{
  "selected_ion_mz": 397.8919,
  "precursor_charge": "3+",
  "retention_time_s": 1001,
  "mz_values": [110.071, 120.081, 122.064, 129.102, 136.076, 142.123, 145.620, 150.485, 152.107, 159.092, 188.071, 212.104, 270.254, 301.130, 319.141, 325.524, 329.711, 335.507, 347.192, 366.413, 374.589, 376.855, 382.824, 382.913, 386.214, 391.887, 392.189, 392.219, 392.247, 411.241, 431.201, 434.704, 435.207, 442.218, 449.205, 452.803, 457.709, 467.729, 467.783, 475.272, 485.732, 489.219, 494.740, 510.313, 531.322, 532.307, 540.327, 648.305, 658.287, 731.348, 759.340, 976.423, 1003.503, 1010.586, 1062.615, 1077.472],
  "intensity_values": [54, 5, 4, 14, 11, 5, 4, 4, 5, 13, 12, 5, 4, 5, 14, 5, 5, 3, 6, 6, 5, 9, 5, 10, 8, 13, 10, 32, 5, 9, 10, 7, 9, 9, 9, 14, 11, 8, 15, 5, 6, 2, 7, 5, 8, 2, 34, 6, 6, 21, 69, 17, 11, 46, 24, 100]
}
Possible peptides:
  QELKQRARY [99%]
Calculated mass: 1190.6520 Da; Share of listed intensity explained: 15%; Bond coverage: 5 of 8; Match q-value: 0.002; Protein: Elongation factor 2 (EEF2, P13639); Residues: 626-634; Species: Homo sapiens; Precursor neutral mass: 1190.654 Da; Residues the ladder does not order: Q5-R8
Identified fragments: 136.08 [imm Y], 347.19 [y(5)²⁺], 391.89 [parent-H2O³⁺], 392.19 [y(3)-NH3], 411.24 [y(6)²⁺], 467.78 [y(7)²⁺], 532.31 [y(8)²⁺], 1010.59 [b(8)]

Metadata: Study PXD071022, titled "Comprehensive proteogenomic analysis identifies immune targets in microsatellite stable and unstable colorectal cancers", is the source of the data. organism=Homo sapiens. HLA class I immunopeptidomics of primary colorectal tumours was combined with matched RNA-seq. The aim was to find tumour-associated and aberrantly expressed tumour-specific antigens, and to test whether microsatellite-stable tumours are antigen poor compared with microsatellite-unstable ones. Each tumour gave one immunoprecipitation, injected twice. Experimental condition: material: primary tumor tissue (colon); clinical group: colorectal signet ring cell carcinoma; extract: HLA class I peptides (W6/32 immunoprecipitation). Data were acquired on peptides that had not been treated with a protease. The mass spectrometer was Orbitrap Ascend.